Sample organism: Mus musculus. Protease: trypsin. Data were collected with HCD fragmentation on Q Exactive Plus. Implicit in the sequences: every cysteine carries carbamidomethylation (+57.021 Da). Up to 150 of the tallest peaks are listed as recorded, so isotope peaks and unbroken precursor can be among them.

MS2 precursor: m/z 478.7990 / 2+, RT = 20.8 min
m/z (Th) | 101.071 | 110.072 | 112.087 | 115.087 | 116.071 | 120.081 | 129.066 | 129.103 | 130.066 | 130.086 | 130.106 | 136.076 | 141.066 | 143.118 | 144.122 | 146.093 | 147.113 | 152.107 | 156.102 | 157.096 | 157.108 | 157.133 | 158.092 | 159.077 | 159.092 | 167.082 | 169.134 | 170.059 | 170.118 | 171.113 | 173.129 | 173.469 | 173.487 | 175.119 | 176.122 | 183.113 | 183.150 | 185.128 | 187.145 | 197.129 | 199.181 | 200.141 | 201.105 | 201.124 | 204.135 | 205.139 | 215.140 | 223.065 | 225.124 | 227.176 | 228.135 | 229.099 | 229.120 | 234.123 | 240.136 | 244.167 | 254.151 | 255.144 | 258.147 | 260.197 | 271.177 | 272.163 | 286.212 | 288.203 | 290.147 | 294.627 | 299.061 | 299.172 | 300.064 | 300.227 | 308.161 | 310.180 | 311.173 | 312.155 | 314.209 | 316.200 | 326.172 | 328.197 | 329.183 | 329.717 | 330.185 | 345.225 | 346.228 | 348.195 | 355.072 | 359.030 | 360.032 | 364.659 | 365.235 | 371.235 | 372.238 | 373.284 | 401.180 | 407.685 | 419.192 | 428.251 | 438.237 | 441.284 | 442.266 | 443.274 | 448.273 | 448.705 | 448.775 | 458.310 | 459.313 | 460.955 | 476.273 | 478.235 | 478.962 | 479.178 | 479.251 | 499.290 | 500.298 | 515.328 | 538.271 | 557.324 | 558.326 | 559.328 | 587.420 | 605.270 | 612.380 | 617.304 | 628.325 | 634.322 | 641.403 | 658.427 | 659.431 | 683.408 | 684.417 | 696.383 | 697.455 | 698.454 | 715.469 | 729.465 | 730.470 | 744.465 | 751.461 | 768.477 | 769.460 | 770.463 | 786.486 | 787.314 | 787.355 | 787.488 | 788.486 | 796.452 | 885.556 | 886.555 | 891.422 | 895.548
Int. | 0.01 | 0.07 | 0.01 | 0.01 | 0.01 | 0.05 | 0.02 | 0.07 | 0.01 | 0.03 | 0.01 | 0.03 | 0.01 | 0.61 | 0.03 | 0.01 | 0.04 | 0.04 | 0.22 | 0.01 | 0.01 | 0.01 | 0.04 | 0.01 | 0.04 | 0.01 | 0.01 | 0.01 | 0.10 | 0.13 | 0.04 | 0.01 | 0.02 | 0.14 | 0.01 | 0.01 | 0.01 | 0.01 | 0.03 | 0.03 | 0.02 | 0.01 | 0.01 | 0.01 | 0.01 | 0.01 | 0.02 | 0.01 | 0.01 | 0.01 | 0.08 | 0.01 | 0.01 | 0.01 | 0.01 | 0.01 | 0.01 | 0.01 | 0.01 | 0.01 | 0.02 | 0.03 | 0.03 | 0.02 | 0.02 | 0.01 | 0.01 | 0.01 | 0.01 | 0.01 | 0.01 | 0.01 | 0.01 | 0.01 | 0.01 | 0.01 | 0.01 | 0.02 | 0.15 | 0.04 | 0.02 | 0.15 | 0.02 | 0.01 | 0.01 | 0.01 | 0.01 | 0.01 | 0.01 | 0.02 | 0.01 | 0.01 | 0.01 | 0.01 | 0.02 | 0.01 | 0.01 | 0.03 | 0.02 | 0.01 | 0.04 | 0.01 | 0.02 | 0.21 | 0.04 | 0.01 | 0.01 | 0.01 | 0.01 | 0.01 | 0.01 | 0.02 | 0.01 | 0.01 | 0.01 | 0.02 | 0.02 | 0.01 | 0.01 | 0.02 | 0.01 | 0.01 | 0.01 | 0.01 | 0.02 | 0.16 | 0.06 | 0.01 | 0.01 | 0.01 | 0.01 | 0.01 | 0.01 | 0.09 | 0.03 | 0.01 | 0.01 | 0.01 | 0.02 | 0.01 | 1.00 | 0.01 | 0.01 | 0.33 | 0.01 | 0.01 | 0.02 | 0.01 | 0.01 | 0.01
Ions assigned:
- y1 +R, 175.119
- y2 +L, 288.203
- y3 +G, 345.225
- y4 +L, 458.310
- y5 +K[+72.0211], 658.427
- y5 2+, 329.717
- y6 +A, 729.465
- y6 2+, 365.235
- y7 +G, 786.486
- y8 +V, 885.556
- b2 +AV, 171.113
- b3 +G, 228.135
- b4 +A, 299.172
- b5 +K[+72.0211], 499.290
- b6 +L, 612.380
- y1-H2O, 157.108
- y1-NH3, 158.092
- y2-NH3, 271.177
- y3-NH3, 328.197
- y4-NH3, 441.284
- y5-NH3, 641.403
- y7-NH3, 769.460
- a2, 143.118
- a3, 200.141
- internal GA-CO, 101.071
- internal GA, 129.066
- internal VG-CO, 129.103
- internal VG, 157.096
- internal AK[+72.0211]-CO, 244.167
- internal AK[+72.0211], 272.163
- internal K[+72.0211]L-CO, 286.212
- internal K[+72.0211]L, 314.209
- internal GAK[+72.0211], 329.183
- internal VGAK[+72.0211], 428.251
- internal GAK[+72.0211]L, 442.266
- immonium R-NH3, 112.087
- internal VG-CO isotope, 130.106
- a2 isotope, 144.122
- y1 isotope, 176.122
- internal GAK[+72.0211] isotope, 330.185
- y3 isotope, 346.228
- y4 isotope, 459.313
- y5 isotope, 659.431
- y6 isotope, 730.470
- y7-NH3 isotope, 770.463
- y7 isotope, 787.488
- y7 2nd isotope, 788.486
- y8 isotope, 886.555
Peptide: AVGAK[+72.0211]LGLR
How sure: 0.90
Close rivals: none in contention
PTMs: lactylation on K5
Monoisotopic mass: 955.5815 Da
Explained intensity: 70%
Bonds covered: 8 of 8
Neutral mass: 955.583 Da
Residues whose order the peaks leave open: none